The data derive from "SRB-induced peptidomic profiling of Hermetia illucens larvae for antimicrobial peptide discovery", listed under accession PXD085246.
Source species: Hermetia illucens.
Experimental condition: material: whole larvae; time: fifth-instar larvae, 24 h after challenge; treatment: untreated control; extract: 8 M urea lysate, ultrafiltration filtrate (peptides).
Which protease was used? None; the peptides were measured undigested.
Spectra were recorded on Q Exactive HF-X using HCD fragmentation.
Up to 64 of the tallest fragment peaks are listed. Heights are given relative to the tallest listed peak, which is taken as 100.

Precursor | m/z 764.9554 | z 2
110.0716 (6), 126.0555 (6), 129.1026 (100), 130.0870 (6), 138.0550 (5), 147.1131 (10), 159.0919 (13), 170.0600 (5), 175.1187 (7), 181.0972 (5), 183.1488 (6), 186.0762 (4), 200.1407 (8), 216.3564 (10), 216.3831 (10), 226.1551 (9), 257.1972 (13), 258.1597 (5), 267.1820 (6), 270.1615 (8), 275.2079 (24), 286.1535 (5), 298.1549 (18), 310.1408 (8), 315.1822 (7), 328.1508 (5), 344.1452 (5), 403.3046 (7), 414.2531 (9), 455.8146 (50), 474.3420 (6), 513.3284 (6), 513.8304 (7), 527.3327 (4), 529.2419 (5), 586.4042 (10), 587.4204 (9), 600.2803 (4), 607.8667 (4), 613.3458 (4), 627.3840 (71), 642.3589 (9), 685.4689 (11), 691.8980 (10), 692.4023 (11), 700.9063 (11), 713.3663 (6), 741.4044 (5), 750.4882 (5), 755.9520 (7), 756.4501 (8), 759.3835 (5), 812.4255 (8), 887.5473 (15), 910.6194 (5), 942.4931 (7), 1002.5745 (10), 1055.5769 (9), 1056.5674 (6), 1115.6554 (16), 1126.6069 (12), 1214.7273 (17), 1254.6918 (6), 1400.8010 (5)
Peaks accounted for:
m/z 147.11: y1 +K
m/z 275.21: y2 +K
m/z 403.30: y3 +K
m/z 474.34: y4 +A
m/z 587.42: y5 +L
m/z 750.49: y6 +Y
m/z 887.55: y7 +H
m/z 1002.57: y8 +D
m/z 1115.66: y9 +L
m/z 1214.73: y10 +V
m/z 607.87: y10++
m/z 1400.80: y11 +W
m/z 700.91: y11++
m/z 315.18: b2 +KW
m/z 414.25: b3 +V
m/z 527.33: b4 +L
m/z 642.36: b5 +D
m/z 942.49: b7 +HY
m/z 1055.58: b8 +L
m/z 1126.61: b9 +A
m/z 1254.69: b10 +K
m/z 691.90: b11++ +K
m/z 129.10: y1-H2O
m/z 130.09: y1-NH3
m/z 257.20: y2-H2O
m/z 692.40: y11-NH3++
m/z 298.15: b2-NH3
m/z 755.95: parent-H2O++
m/z 756.45: parent-NH3++
m/z 529.24: LDHY internal
m/z 110.07: Imm-H
m/z 159.09: Imm-W
Sequence: KWVLDHYLAKKK
ID confidence: 99%
PTMs: none; Chemical formula: C74H117N19O16; Mass error: +2.4 ppm; Share of listed intensity explained: 56%; Cleavages seen: 11 of 11; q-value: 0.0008; Protein's organism: Hermetia illucens